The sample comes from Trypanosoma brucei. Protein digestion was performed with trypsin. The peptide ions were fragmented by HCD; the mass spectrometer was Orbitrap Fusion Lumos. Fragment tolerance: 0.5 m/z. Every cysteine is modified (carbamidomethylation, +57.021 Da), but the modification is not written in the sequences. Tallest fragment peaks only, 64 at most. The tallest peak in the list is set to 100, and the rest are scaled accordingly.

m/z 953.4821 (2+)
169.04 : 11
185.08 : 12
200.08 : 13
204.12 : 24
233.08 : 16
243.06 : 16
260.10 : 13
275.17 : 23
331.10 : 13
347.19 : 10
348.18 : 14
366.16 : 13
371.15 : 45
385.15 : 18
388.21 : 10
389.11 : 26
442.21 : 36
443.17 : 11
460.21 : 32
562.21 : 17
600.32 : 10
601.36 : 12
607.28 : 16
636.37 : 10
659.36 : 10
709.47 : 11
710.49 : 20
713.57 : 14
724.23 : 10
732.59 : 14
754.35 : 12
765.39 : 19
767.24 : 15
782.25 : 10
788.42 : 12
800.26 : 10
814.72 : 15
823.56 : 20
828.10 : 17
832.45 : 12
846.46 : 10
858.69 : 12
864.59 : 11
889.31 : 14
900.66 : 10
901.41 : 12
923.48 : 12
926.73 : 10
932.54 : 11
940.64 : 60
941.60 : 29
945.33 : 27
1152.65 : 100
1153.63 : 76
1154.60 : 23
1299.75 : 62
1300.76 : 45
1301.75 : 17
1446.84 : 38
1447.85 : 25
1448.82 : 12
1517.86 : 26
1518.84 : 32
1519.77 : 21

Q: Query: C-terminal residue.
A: Lysine, written K.

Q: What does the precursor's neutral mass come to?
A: 1904.950 Da. Working: subtract the proton mass 1.00728 from the m/z, then multiply by 2.

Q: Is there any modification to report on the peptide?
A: Modifications to report: none.

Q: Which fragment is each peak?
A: y2 +GK (204.12), y3 +A (275.17), y4 +I (388.21), y7 +PVE (713.57), y9 +AR (940.64), y11 +PD (1152.65), y12 +F (1299.75), y13 +F (1446.84), y14 +A (1517.86), y15²⁺ +Q (823.56), b3 +EMQ (389.11), b4 +A (460.21), b5 +F (607.28), b6 +F (754.35), b13 (1518.84), b2-H2O (243.06), b3-H2O (371.15), b4-H2O (442.21), a2 (233.08), y9 M+1 (941.60), y11 M+1 (1153.63), y12 M+1 (1300.76), y13 M+1 (1447.85), b13 M+1 (1519.77)

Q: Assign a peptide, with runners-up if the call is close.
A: EMQAFFPDARPVEIAGK
Assignment confidence: very strong

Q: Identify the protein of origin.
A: Prolyl endopeptidase-like (Tb07.26A24.30, Q57XB0), residues 308 to 324.

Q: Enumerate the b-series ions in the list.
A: b3, b4, b5, b6 and b13.

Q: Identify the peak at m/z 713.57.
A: m/z 713.57 is labelled y7, which refers to the last 7 residues (PVEIAGK), charge 1+.